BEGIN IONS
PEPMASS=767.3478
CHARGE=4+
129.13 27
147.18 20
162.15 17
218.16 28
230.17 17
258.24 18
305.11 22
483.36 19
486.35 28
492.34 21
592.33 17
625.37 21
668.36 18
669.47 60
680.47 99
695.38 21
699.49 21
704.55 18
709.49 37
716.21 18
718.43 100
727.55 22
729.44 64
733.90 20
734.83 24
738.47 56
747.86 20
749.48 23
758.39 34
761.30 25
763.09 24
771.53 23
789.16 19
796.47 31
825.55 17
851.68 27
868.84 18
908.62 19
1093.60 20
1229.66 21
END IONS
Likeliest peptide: unknown

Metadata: Sample organism: Homo sapiens. Tandem mass spectra were obtained on Orbitrap Fusion Lumos. Fragment masses are of low resolution, good to about 0.5 m/z.